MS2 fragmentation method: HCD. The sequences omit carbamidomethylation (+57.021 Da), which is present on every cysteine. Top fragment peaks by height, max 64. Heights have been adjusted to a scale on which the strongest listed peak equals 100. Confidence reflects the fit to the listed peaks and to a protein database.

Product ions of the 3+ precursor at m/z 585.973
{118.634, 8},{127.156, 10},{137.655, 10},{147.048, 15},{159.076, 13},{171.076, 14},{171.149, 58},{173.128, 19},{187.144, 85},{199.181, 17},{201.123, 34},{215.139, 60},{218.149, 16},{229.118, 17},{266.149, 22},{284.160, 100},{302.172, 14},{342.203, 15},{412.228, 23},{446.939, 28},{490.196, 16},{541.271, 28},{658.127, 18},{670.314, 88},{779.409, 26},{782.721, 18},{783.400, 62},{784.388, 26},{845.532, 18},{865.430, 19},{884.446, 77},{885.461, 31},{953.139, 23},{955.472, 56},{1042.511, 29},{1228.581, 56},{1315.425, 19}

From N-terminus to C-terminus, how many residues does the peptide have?
It has 17 residues.

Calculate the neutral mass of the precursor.
1754.897 Da, found by subtracting 1.00728 from the m/z and multiplying the difference by 3.

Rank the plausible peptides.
{"ISTLLDASATLEEGHAK": "99%"}

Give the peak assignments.
b3-H2O+ 284.16 | y6+ 670.31 | internal TL-CO 187.14 | y8+ 884.45 | y7+ 783.40 | internal TL 215.14 | y9+ 955.47 | y12+ 1228.58 | b2+ 201.12 | y10+ 1042.51 | y5+ 541.27 | y4+ 412.23 | a2+ 173.13 | internal LD 229.12 | y2+ 218.15 | internal LLD 342.20 | b3+ 302.17 | internal AS 159.08

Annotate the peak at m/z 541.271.
The ion y5+ gives the peak at m/z 541.271; it corresponds to the last 5 residues (EGHAK), charge 1+.

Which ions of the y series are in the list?
y2, y4, y5, y6, y7, y8, y9, y10 and y12.

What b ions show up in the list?
b2 and b3.